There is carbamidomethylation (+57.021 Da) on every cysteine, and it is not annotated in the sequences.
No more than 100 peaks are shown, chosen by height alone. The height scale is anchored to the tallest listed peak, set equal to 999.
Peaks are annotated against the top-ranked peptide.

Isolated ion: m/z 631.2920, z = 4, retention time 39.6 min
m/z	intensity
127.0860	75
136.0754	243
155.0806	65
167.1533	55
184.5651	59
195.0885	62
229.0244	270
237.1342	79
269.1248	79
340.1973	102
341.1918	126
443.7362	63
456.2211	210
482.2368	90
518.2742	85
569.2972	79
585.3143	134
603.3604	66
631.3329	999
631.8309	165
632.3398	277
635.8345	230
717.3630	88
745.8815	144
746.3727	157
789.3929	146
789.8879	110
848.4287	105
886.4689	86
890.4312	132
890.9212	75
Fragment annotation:
341.1918	y3 +GHK
456.2211	y4 +N(deam)
569.2972	y5 +L
848.4287	y8 +HAA
585.3143	y11^2 +ALH
635.8345	y12^2 +T
717.3630	y13^2 +Y
745.8815	y14^2 +G
789.3929	y15^2 +S
890.4312	y17^2 +DS
155.0806	b2 +GP
269.1248	b3 +N
482.2368	b5 +VN
127.0860	a2
195.0885	int(GH)
136.0754	Imm-Y
789.8879	y15^2 M+1
Best match: GPNVNCTDSSGYTALHHAALN(deam)GHK
Reliability: 0.95
Not ruled out: none
Explained intensity: 45%; Backbone bonds with an ion: 13 of 23; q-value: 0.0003; Species: Homo sapiens; Precursor neutral mass: 2521.139 Da; Order taken from the database: G1-P2, V4-N5, C6-T7, D8-S9, A14-H16, H17-A19, G22-K24

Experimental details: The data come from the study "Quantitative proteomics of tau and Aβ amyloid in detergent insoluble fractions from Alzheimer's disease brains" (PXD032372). The sample comes from Homo sapiens. Sample details: material: frontal cortex; clinical group: Alzheimer's disease. Digestion: trypsin. Precursors were fragmented using HCD; instrument: Orbitrap Eclipse.